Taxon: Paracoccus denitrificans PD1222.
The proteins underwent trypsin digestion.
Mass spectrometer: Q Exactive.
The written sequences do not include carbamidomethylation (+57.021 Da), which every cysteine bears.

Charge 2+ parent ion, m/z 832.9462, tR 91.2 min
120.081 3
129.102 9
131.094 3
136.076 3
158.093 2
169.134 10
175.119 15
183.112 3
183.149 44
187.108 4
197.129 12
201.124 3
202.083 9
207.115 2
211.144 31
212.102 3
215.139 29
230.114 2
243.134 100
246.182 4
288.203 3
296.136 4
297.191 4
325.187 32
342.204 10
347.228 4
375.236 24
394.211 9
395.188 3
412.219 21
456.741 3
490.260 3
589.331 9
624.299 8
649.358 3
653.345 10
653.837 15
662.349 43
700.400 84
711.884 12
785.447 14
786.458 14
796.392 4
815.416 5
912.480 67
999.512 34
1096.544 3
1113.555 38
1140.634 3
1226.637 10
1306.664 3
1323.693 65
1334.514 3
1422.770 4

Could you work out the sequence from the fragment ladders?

Precursor at m/z 832.9462 and 2+, hence neutral mass 1663.878 Da.

We read the y series from the C-terminus, starting from water plus a proton (19.018):
y1 175.119: +156.101 = R
y2 288.203: +113.084 = L/I
y3 375.236: +87.033 = S
y4 490.260: +115.024 = D
y6 700.400: +210.140 = possibly L/I + P
y8 912.480: +212.080 = possibly D + P
y9 999.512: +87.032 = S
y10 1113.555: +114.043 = N
y11 1226.637: +113.082 = L/I
y12 1323.693: +97.056 = P
y13 1422.770: +99.077 = V
From the last y ion to the intact peptide (MH+): 242.12 = possibly E + L/I, or N + Q

b series (read from the N-terminus; start 1.007, a proton):
b2 243.134: +242.127 = possibly E + L/I, or K + N
b3 342.204: +99.070 = V

Combined: [gap 242.127]VPLNS[gap 212.080][gap 210.140]DSLR. These steps give only the mass of each gap. Leu and Ile weigh the same, so both are written L.

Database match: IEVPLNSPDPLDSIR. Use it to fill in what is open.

- IE: calculated 242.127, observed 242.127
- PD: calculated 212.080, observed 212.080
- PL: calculated 210.137, observed 210.140
Peptide mass: 1663.878 Da (calculated).

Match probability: 0.99
Fragment matches: b2 (243.134), y6 (700.400), y8 (912.480), y12 (1323.693), PL-CO internal (183.149), y12++ (662.349), y10 (1113.555), y9 (999.512), PLN internal (325.187), PL internal (211.144), a2 (215.139), y3 (375.236), PLNS internal (412.219), y12-NH3++ (653.837), y1 (175.119), y13++ (711.884), VP internal (197.129), y12-H2O++ (653.345), y11 (1226.637), b3 (342.204), VP-CO internal (169.134), NS internal (202.083), PLNSPD internal (624.299), y13 (1422.770), y4 (490.260), y12-NH3 (1306.664), SI internal (201.124), y8++ (456.741), b6-NH3 (649.358), SI-H2O internal (183.112), y2 (288.203), y1-NH3 (158.093)